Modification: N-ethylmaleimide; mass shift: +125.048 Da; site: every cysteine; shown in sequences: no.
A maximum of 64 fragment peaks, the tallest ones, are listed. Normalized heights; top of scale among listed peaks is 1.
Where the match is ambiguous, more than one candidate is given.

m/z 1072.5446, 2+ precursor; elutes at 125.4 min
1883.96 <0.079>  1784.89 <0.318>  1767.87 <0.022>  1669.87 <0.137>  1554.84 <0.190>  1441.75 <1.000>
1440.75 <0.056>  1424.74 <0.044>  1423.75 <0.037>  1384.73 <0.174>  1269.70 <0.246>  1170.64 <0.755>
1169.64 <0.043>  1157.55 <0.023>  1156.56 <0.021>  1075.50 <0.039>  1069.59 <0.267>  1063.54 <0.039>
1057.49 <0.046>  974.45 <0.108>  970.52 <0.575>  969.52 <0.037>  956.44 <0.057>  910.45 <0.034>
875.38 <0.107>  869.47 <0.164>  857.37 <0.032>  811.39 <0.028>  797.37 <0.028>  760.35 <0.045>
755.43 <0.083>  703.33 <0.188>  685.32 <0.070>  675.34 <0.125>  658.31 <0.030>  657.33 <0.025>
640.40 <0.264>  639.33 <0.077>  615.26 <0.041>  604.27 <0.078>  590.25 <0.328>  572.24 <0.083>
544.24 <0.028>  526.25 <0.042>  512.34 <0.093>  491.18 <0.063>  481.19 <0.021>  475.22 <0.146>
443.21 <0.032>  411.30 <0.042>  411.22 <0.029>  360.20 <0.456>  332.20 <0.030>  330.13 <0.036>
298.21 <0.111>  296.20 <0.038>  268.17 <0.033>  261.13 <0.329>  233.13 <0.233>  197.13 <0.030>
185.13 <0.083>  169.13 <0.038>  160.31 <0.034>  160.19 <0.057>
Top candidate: M[Oxidation]LVDDIGDVTVTNDGATILR[Label:13C(6)15N(4)]
Certainty: 99%
Mods: oxidation on M1 and a heavy SILAC label on R20
Elemental formula: C83[13C]6H152N20[15N]4O34S
Calculated monoisotopic mass: 2143.0706 Da
Mass error: +1.9 ppm
Explained intensity: 92%
Bond coverage: 17 of 19
Protein match: T-complex protein 1 subunit alpha (CCT1, P12613)
Position in protein: 47-66
Neutral mass: 2143.075 Da
Ion assignments:
1883.96 <0.079> [y(18)]  1784.89 <0.318> [y(17)]  1767.87 <0.022> [y(17)-NH3]  1669.87 <0.137> [y(16)]  1554.84 <0.190> [y(15)]  1441.75 <1.000> [y(14)]
1440.75 <0.056> [n/a]  1424.74 <0.044> [y(14)-NH3]  1423.75 <0.037> [y(14)-H2O]  1384.73 <0.174> [y(13)]  1269.70 <0.246> [y(12)]  1170.64 <0.755> [y(11)]
1169.64 <0.043> [n/a]  1157.55 <0.023> [b(11)-H2O iso1]  1156.56 <0.021> [b(11)-H2O]  1075.50 <0.039> [b(10)]  1069.59 <0.267> [y(10)]  1063.54 <0.039> [precursor-H2O^2+]
1057.49 <0.046> [b(10)-H2O]  974.45 <0.108> [b(9)]  970.52 <0.575> [y(9)]  969.52 <0.037> [n/a]  956.44 <0.057> [b(9)-H2O]  910.45 <0.034> [b(9)-CH4SO]
875.38 <0.107> [b(8)]  869.47 <0.164> [y(8)]  857.37 <0.032> [b(8)-H2O]  811.39 <0.028> [b(8)-CH4SO]  797.37 <0.028> [n/a]  760.35 <0.045> [b(7)]
755.43 <0.083> [y(7)]  703.33 <0.188> [b(6)]  685.32 <0.070> [b(6)-H2O]  675.34 <0.125> [a(6)]  658.31 <0.030> [n/a]  657.33 <0.025> [n/a]
640.40 <0.264> [y(6)]  639.33 <0.077> [b(6)-CH4SO]  615.26 <0.041> [n/a]  604.27 <0.078> [n/a]  590.25 <0.328> [b(5)]  572.24 <0.083> [b(5)-H2O]
544.24 <0.028> [n/a]  526.25 <0.042> [b(5)-CH4SO]  512.34 <0.093> [y(4)]  491.18 <0.063> [n/a]  481.19 <0.021> [n/a]  475.22 <0.146> [b(4)]
443.21 <0.032> [int LVDD]  411.30 <0.042> [y(3)]  411.22 <0.029> [b(4)-CH4SO]  360.20 <0.456> [b(3)]  332.20 <0.030> [a(3)]  330.13 <0.036> [int VDD]
298.21 <0.111> [y(2)]  296.20 <0.038> [b(3)-CH4SO]  268.17 <0.033> [n/a]  261.13 <0.329> [b(2)]  233.13 <0.233> [a(2)]  197.13 <0.030> [b(2)-CH4SO]
185.13 <0.083> [y(1)]  169.13 <0.038> [n/a]  160.31 <0.034> [n/a]  160.19 <0.057> [n/a]

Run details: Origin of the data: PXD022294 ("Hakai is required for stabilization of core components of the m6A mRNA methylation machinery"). The sample was sourced from Drosophila melanogaster. Enzyme: trypsin. Instrument and fragmentation method: Q Exactive Plus, HCD.